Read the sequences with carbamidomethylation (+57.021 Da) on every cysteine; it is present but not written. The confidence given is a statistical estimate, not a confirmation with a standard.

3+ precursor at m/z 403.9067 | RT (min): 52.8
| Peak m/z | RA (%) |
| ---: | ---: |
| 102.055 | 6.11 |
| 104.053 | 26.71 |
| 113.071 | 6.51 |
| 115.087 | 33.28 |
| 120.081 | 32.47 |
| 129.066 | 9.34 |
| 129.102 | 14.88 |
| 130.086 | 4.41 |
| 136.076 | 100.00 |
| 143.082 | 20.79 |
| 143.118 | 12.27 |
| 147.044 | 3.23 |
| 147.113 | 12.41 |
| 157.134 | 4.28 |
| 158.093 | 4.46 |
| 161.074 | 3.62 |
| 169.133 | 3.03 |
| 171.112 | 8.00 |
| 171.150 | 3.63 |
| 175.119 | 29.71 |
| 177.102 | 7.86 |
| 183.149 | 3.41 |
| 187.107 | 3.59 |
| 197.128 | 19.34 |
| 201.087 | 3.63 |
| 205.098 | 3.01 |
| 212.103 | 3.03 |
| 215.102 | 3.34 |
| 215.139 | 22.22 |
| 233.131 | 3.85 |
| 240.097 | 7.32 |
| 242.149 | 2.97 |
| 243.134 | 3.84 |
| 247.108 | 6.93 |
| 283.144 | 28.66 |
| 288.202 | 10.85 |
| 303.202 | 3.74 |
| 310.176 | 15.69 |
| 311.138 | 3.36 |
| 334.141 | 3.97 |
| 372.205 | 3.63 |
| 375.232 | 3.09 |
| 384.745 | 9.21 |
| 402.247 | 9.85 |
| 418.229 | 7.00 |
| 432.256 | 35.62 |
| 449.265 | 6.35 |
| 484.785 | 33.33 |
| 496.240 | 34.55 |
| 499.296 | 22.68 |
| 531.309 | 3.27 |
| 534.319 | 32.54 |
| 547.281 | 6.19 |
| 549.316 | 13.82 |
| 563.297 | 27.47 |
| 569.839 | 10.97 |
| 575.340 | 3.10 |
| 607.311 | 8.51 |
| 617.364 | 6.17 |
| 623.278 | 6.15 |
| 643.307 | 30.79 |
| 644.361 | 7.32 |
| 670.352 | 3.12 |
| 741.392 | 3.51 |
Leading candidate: AAVAELRPNIR, 99%
Chemical formula: C52H92N18O15
Calculated mass: 1208.6990 Da
Explained intensity: 28%
Bonds covered: 9 of 10
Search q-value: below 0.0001
Ion assignments:
ion	m/z
E immonium	102.06
a(2)	115.09
b(2)	143.08
y(1)-NH3	158.09
y(1)	175.12
b(3)	242.15
y(2)	288.20
y(6)++	384.75
y(3)	402.25
y(7)++	449.27
y(8)++	484.79
y(4)	499.30
y(9)++	534.32
y(10)++	569.84

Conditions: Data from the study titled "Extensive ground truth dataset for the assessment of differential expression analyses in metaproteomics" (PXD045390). The peptides result from digestion with trypsin. Fragmentation by HCD; spectra measured on Orbitrap Exploris 480.